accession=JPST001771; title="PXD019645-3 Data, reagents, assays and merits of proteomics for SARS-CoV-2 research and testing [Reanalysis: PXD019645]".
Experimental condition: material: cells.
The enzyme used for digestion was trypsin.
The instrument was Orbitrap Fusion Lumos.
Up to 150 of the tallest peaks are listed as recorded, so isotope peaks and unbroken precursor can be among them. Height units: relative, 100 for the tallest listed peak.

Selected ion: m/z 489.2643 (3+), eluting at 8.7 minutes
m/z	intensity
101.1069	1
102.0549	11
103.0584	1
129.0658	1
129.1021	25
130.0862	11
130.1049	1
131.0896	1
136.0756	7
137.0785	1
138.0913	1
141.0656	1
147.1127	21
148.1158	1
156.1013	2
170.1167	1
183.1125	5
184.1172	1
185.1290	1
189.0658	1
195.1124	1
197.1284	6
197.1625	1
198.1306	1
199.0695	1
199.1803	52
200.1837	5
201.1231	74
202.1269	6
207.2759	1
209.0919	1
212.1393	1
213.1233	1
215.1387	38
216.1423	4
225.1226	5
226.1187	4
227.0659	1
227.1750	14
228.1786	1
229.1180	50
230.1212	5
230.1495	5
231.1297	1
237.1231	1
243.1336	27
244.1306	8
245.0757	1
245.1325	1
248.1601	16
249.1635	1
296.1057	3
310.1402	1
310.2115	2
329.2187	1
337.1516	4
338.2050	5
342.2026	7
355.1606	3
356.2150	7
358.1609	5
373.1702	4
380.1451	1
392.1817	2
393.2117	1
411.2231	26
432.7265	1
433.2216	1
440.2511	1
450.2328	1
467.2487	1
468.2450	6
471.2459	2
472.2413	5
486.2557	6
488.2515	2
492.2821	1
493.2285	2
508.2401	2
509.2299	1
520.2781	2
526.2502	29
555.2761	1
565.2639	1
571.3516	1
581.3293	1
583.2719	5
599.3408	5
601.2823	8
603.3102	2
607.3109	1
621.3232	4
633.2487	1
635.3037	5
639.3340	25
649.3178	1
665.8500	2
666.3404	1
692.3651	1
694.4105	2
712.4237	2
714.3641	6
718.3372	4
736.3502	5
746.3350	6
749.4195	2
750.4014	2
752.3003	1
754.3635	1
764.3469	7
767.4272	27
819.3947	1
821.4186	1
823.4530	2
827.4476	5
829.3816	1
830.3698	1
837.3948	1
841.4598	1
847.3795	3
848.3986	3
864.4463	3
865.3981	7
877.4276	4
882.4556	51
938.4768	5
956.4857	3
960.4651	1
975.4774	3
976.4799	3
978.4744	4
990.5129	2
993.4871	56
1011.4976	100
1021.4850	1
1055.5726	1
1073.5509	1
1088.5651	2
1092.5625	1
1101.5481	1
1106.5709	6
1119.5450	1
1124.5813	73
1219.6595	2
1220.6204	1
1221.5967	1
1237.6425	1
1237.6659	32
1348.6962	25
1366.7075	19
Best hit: VELIEDKIDYTK (99%)
Modifications: none
Molecular formula: C66H108N14O23
Theoretical neutral mass: 1464.7712 Da
Precursor error: -0.1 ppm
Backbone bonds with an ion: 11 of 11
Order not fixed by the main ion series: none
Fragment annotation:
* 101.11 = imm. K
* 102.05 = imm. E
* 103.06 = imm. E M+1
* 129.10 = y1-H2O
* 130.09 = y1-NH3
* 130.10 = y1-H2O M+1
* 131.09 = y1-NH3 M+1
* 136.08 = imm. Y
* 137.08 = imm. Y M+1
* 147.11 = y1
* 148.12 = y1 M+1
* 199.18 = internal LI-CO
* 200.18 = internal LI-CO M+1
* 201.12 = a2
* 202.13 = a2 M+1
* 215.14 = internal EL-CO
* 216.14 = internal EL-CO M+1
* 225.12 = internal EL-H2O
* 227.07 = internal ED-H2O
* 227.18 = internal LI
* 228.18 = internal LI M+1
* 229.12 = b2
* 230.12 = b2 M+1
* 230.15 = y2-H2O
* 243.13 = internal EL
* 244.13 = internal DK
* 245.08 = internal ED
* 245.13 = internal DK M+1
* 248.16 = y2
* 249.16 = y2 M+1
* 338.21 = internal ELI-H2O
* 342.20 = b3
* 355.16 = internal EDK-H2O
* 356.22 = internal ELI
* 358.16 = internal IED
* 373.17 = internal EDK
* 380.15 = internal DYT
* 392.18 = internal IDY
* 393.21 = y3-H2O
* 411.22 = y3
* 432.73 = y7-H2O²⁺
* 433.22 = y7-NH3²⁺
* 471.25 = internal LIED
* 472.24 = internal DKID
* 486.26 = internal IEDK
* 493.23 = internal IDYT
* 508.24 = y4-H2O
* 520.28 = internal KIDY
* 526.25 = y4
* 621.32 = y5-H2O
* 639.33 = y5
* 749.42 = y6-H2O
* 750.40 = y6-NH3
* 767.43 = y6
* 827.45 = b7
* 864.45 = y7-H2O
* 882.46 = y7
* 993.49 = y8-H2O
* 1011.50 = y8
* 1106.57 = y9-H2O
* 1124.58 = y9
* 1219.66 = y10-H2O
* 1237.67 = y10
* 1348.70 = y11-H2O
* 1366.71 = y11